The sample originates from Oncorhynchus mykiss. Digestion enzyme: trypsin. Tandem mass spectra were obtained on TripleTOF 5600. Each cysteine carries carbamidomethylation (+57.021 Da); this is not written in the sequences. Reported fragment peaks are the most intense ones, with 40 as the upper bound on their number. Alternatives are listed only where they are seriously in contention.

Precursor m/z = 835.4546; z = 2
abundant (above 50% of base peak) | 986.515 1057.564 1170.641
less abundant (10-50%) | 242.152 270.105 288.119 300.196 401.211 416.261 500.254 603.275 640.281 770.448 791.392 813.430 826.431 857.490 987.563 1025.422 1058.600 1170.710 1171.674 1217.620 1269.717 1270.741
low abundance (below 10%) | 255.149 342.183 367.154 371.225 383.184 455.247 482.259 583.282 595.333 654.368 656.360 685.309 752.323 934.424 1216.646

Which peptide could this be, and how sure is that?
EASLVIAESPSGLQLR
Conf.: very strong

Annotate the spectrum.
242.152 -> internal LQ | 270.105 -> b3-H2O | 288.119 -> b3 | 371.225 -> internal ASLV | 401.211 -> b4 | 416.261 -> y3 | 482.259 -> b5-H2O | 595.333 -> b6-H2O | 656.360 -> y6-NH3 | 770.448 -> y7 | 813.430 -> b8 | 857.490 -> y8 | 986.515 -> y9 | 1057.564 -> y10 | 1170.641 -> y11 | 1269.717 -> y12

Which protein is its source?
Stomatin (LOC110523644, A0A8C7UUB0), residues 256 to 271 (shared; other genes: 3).

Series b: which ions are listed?
b3, b4 and b8.